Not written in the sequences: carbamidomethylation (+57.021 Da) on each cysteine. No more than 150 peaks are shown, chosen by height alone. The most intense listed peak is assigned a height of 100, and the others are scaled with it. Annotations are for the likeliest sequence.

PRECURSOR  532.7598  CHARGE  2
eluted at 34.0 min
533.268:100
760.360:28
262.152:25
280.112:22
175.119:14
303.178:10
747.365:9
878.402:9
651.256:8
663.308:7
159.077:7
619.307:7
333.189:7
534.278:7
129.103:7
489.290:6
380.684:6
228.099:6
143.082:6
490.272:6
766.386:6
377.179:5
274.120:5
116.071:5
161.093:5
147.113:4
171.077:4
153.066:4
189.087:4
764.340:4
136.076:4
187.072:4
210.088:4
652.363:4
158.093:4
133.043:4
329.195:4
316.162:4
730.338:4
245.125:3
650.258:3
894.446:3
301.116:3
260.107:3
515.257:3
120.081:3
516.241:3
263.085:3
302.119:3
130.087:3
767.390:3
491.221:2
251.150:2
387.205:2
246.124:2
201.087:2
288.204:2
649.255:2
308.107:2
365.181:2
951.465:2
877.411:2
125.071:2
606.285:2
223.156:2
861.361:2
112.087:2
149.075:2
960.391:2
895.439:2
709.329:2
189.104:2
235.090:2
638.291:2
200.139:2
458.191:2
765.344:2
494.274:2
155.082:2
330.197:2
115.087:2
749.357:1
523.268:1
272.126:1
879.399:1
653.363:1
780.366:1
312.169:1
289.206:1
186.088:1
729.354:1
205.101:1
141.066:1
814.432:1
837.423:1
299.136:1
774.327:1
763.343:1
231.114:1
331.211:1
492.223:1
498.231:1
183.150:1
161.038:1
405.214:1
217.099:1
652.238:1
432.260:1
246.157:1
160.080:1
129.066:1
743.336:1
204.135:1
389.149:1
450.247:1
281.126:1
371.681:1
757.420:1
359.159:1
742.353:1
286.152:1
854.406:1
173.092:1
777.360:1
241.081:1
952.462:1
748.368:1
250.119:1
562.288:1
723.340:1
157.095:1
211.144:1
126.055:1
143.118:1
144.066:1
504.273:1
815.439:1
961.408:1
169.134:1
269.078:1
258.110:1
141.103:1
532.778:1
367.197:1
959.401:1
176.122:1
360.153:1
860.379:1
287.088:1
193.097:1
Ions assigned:
y1 +R 175.119
y3 +GV 331.211
y4 +T 432.260
y7 +NYG 766.386
y8 +A 837.423
y9 +G 894.446
y10 +G 951.465
b2 +[Acetyl]-AG 171.077
b3 +G 228.099
b4 +A 299.136
y1-17 158.093
y7-17 749.357
y9-17 877.411
b2-18 153.066
b3-18 210.088
b4-18 281.126
a2 143.082
imm. R-17 112.087
imm. Y 136.076
y1 M+1 176.122
y7 M+1 767.390
y10 M+1 952.462
Best candidate: [Acetyl]-AGGANYGTGVR
Confidence in the match: high
Theoretical neutral mass: 1063.5047 Da
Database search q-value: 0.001
Observed mass: 1063.505 Da
Order taken from the database: N5-G7, G9-V10

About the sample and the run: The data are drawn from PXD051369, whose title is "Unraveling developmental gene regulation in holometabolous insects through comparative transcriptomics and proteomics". Sampled organism(s): Bombyx mori. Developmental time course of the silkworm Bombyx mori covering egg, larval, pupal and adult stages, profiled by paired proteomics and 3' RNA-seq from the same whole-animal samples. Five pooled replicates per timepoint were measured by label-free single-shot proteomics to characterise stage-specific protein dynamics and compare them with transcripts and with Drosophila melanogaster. Sample conditions: material: whole animal; time: pupa, day 3 post-pupation; stage: pupa. The proteins had been digested by trypsin. Instrument used: Orbitrap Exploris 480. Fragmentation used: HCD.